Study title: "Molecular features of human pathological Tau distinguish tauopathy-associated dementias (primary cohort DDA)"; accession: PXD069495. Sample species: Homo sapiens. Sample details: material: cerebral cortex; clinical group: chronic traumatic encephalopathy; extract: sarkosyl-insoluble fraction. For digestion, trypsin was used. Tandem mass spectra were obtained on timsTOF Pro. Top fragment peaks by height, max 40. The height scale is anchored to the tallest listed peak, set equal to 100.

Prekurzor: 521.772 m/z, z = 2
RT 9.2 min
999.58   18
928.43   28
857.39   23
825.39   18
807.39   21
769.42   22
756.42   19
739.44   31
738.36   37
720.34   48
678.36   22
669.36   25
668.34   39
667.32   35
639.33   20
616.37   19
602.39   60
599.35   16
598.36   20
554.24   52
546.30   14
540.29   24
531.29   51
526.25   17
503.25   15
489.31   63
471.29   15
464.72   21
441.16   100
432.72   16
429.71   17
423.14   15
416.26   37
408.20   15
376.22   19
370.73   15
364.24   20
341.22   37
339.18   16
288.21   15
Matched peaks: y4 at 376.22, y5 at 489.31, y6 at 602.39, y7 at 739.44, b3 at 441.16, b4 at 554.24, b5 at 667.32, b6 at 738.36, b7 at 825.39, y5-H2O at 471.29, b3-H2O at 423.14, b7-H2O at 807.39, a4 at 526.25
Ranked matches:
1. C(+71.04)EHLLASAK (confident)
Monoisotopic mass: 1041.5277 Da
Explained intensity: 43%
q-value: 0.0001
Precursor neutral mass: 1041.529 Da
Order not shown by the fragments: C1-E2, A8-K9